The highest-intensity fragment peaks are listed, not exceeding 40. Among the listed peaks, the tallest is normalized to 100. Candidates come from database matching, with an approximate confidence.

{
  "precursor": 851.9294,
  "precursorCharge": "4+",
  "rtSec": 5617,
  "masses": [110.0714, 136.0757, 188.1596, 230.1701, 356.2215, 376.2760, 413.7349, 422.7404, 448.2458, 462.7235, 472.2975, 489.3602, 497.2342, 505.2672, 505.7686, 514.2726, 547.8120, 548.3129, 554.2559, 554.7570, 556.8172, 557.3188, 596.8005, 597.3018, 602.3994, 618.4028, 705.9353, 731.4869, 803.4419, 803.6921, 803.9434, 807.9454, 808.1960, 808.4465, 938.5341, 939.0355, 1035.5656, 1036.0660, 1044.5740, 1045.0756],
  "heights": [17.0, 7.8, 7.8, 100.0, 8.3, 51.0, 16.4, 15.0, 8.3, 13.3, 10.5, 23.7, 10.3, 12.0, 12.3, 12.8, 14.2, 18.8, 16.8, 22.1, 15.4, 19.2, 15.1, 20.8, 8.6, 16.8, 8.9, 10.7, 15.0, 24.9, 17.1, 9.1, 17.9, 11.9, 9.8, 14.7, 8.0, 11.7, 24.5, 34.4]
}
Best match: [TMT6plex]-IERT[Phospho]DS[Phospho]NIPDSNENVENK[TMT6plex]IEIK[TMT6plex], 85%
Chemical formula: C130[13C]12H239N34[15N]3O54P2
Error: +0.1 ppm
Matched intensity: 45%
From protein: Uncharacterized protein (PF3D7_1013200, Q8IJR3)
Position in protein: 77-98
Peaks accounted for: 376.28 [y1 +K[TMT6plex]] | 489.36 [y2 +I] | 618.40 [y3 +E] | 731.49 [y4 +I] | 472.30 [b2 +[TMT6plex]-IE] | 462.72 [b5++ +RT[Phospho]D] | 1035.57 [y14-NH3++] | 356.22 [b4-H3PO4++] | 413.73 [b5-H3PO4++] | 497.23 [b6-H3PO4++] | 554.26 [b7-H3PO4++] | 230.17 [intact tag] | 554.76 [b7-H3PO4++ M+1] | 1036.07 [y14-NH3++ M+1]

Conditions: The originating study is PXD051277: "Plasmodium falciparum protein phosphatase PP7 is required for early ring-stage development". Sample species: Plasmodium falciparum 3D7. Experimental condition: strain: 3D7 DiCre PP7-HA:loxP; material: schizonts (saponin-lysed parasite pellet); medium: RPMI 1640 with Albumax II in human erythrocytes; extract: SMOAC phosphopeptide enrichment, basic reversed-phase fractionation; tmt channels: vehicle (DMSO) vs rapamycin-induced PP7 disruption, 5 each; fraction: fraction 4. The peptides result from digestion with trypsin. Precursors were fragmented using HCD; instrument: Orbitrap Eclipse.